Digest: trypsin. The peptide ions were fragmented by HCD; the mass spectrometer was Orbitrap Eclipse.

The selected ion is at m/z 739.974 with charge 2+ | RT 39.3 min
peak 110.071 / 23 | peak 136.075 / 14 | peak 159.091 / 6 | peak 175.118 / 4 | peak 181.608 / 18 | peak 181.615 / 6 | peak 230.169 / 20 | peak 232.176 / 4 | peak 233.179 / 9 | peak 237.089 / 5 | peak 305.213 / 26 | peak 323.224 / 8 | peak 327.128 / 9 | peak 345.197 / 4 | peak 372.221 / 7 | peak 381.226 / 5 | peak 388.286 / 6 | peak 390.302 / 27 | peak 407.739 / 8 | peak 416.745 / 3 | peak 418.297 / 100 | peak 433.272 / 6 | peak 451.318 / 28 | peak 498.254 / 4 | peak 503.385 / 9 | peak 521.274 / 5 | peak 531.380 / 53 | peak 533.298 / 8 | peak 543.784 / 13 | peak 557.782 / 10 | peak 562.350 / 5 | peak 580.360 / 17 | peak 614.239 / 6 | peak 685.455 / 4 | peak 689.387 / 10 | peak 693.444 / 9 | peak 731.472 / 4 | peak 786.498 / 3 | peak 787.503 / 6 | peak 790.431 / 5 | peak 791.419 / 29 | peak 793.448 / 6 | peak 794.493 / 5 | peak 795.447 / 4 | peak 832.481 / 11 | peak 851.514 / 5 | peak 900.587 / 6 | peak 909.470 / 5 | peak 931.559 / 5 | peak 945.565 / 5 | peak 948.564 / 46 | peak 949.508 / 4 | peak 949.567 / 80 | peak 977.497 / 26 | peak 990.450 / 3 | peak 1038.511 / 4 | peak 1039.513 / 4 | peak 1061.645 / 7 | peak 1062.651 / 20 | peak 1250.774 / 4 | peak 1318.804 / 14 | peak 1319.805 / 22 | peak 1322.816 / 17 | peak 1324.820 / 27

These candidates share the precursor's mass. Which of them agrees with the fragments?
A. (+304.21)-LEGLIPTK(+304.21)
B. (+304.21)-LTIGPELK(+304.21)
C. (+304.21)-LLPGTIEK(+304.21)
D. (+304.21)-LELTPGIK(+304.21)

Pick C, (+304.21)-LLPGTIEK(+304.21). Matched b and y ions: 3 for A, 5 for B, 11 for C and 3 for D.

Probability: 0.99
Fragment assignments:
305.213	whole tag
390.302	a1
418.297	b1
451.318	y1
498.254	internal PGTIE
503.385	a2
531.380	b2
562.350	y2-H2O
580.360	y2
685.455	b4
693.444	y3
786.498	b5
794.493	y4
851.514	y5
948.564	y6
1061.645	y7